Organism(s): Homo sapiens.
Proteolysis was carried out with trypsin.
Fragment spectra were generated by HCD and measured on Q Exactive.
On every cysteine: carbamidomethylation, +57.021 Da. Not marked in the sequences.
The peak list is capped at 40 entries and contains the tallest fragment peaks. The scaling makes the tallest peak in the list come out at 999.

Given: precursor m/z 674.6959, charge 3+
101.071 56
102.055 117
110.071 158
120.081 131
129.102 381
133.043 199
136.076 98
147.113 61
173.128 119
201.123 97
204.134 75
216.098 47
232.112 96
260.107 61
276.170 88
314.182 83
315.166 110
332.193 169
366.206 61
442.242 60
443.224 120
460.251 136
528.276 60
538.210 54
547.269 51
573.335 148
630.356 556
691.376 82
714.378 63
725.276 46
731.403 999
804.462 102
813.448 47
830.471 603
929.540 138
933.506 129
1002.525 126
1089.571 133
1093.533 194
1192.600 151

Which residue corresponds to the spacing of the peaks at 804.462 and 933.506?
gap=129.044; residue=glutamate (E); residue mass=129.043

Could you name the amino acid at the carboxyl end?
Lysine, symbol K.

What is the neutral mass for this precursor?
Neutral mass = 3 × (m/z − 1.00728) = 2021.066 Da.

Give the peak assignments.
imm. Q at 101.071 | imm. E at 102.055 | imm. F at 120.081 | y1-H2O at 129.102 | imm. C(cam) at 133.043 | y1 at 147.113 | internal TV-CO at 173.128 | internal TV at 201.123 | y2 at 204.134 | internal TN at 216.098 | internal CV-CO at 232.112 | internal CV at 260.107 | b2 at 276.170 | y3-H2O at 314.182 | y3-NH3 at 315.166 | y3 at 332.193 | y7^2+ at 366.206 | y4-H2O at 442.242 | y4-NH3 at 443.224 | y4 at 460.251 | b9^2+ at 547.269 | y5 at 573.335 | y6 at 630.356 | b6 at 691.376 | y7-NH3 at 714.378 | y7 at 731.403 | b7 at 804.462 | y8-NH3 at 813.448 | y8 at 830.471 | y9 at 929.540 | b8 at 933.506 | y10 at 1089.571 | b9 at 1093.533 | b10 at 1192.600

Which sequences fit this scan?
FKTVTNLECVVTGLQQGK
Estimated probability: 99%

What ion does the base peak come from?
The identity of the m/z 731.403 peak is y7: the last 7 residues (TGLQQGK), charge 1+.

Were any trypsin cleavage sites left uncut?
The sequence shows 1: after K2.